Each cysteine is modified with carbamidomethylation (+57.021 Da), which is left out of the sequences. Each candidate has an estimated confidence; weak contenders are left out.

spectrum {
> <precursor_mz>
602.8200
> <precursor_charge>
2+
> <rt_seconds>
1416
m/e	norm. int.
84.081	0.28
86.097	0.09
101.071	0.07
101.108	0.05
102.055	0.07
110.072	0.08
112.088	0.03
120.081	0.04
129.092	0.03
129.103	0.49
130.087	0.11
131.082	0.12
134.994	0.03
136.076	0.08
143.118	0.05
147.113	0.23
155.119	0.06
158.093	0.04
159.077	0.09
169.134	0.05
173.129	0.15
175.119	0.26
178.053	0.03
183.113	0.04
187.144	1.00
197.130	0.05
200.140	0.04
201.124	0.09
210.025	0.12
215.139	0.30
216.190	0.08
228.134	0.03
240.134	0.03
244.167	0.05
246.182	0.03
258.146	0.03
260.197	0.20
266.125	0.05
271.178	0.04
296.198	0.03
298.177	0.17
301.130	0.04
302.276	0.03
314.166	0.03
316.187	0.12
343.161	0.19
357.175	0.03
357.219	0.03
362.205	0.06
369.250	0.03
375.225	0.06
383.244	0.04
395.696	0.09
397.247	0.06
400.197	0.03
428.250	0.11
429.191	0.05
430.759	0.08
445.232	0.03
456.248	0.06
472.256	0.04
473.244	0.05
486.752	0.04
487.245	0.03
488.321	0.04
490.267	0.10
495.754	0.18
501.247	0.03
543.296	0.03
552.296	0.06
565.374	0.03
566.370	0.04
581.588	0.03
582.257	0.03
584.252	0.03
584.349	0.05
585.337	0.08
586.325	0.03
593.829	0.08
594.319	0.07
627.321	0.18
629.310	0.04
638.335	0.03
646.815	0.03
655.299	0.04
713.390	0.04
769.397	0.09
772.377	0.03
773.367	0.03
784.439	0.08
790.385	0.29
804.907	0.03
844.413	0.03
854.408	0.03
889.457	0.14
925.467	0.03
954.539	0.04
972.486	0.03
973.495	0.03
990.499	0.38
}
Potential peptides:
  TLTVYHQSQK 99%
Calculated monoisotopic mass: 1203.6248 Da
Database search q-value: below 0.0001
Protein's organism: Ectocarpus siliculosus
Residues whose order the peaks leave open: S8-Q9
Assignments: 147.113 -> y1, 362.205 -> y3, 490.267 -> y4, 627.321 -> y5, 314.166 -> y5^2, 790.385 -> y6, 395.696 -> y6^2, 889.457 -> y7, 445.232 -> y7^2, 990.499 -> y8, 495.754 -> y8^2, 552.296 -> y9^2, 215.139 -> b2, 316.187 -> b3, 129.103 -> y1-H2O, 130.087 -> y1-NH3, 258.146 -> y2-NH3, 472.256 -> y4-H2O, 772.377 -> y6-H2O, 972.486 -> y8-H2O, 486.752 -> y8-H2O^2, 487.245 -> y8-NH3^2, 543.296 -> y9-H2O^2, 197.130 -> b2-H2O, 298.177 -> b3-H2O, 397.247 -> b4-H2O, 187.144 -> a2, 173.129 -> internal TV-CO, 183.113 -> internal TV-H2O, 201.124 -> internal TV, 266.125 -> internal HQ, 301.130 -> internal YH, 400.197 -> internal VYH, 429.191 -> internal YHQ, 501.247 -> internal TVYH, 84.081 -> imm. K-NH3, 86.097 -> imm. L/I, 101.071 -> imm. Q, 101.108 -> imm. K, 110.072 -> imm. H, 136.076 -> imm. Y, 973.495 -> y8-H2O iso1
Probable co-eluting peptide: KAAPVEEEAVAKSDHVK, 3+, precursor 603.32. Ions: 200.140 -> b2, 246.182 -> y2, 271.178 -> b3, 383.244 -> y3, 713.390 -> y6, 925.467 -> b9, 954.539 -> y9

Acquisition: In terms of species, the sample is from Ectocarpus siliculosus. Sample details: strain: Ec32; material: histones from isolated nuclei; extract: acid-extracted histones, SDS-PAGE gel band, protease digest. Protease used: trypsin. Tandem mass spectra were obtained on Q Exactive HF-X by means of HCD fragmentation.